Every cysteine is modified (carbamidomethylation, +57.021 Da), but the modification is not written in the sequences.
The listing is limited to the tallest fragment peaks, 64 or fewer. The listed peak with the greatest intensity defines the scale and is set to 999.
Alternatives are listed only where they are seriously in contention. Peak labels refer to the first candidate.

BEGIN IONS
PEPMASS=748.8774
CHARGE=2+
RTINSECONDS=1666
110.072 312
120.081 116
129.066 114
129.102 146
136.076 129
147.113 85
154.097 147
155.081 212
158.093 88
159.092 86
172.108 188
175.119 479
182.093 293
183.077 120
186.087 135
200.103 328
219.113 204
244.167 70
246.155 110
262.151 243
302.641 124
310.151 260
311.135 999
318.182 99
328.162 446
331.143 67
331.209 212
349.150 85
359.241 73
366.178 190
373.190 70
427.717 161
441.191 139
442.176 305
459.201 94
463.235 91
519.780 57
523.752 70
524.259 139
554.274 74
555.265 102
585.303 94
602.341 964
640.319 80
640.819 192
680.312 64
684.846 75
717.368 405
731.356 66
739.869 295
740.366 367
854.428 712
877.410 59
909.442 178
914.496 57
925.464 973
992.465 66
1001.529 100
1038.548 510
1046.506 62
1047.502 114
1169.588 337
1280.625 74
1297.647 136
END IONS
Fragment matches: 175.12 = y1; 246.16 = y2; 359.24 = y3; 602.34 = y5; 717.37 = y6; 854.43 = y7; 427.72 = y7 2+; 925.46 = y8; 463.24 = y8 2+; 1038.55 = y9; 519.78 = y9 2+; 1169.59 = y10; 585.30 = y10 2+; 1297.65 = y11; 684.85 = y12 2+; 200.10 = b2; 328.16 = b3; 459.20 = b4; 158.09 = y1-NH3; 1280.63 = y11-NH3; 640.32 = y11-H2O 2+; 640.82 = y11-NH3 2+; 182.09 = b2-H2O; 183.08 = b2-NH3; 310.15 = b3-H2O; 311.14 = b3-NH3; 441.19 = b4-H2O; 442.18 = b4-NH3; 554.27 = b5-H2O; 555.27 = b5-NH3; 172.11 = a2; 739.87 = prec-H2O 2+; 740.37 = prec-NH3 2+; 331.14 = internal AQM; 373.19 = internal QML; 110.07 = imm(H); 159.09 = imm(W)
Plausible peptides:
- QAQMLAHDGWLAR (99%)
Modifications: none; Theoretical neutral mass: 1495.7354 Da; Cleavages seen: 11 of 12; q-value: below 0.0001; Precursor neutral mass: 1495.740 Da

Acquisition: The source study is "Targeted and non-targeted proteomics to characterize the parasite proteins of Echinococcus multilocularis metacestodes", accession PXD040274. The sample was prepared from Echinococcus multilocularis. Sample conditions: material: metacestode vesicle tissue; method: nanoLC C18, Q Exactive, data-dependent label-free. The protease here was trypsin. For these spectra the fragmentation method was HCD.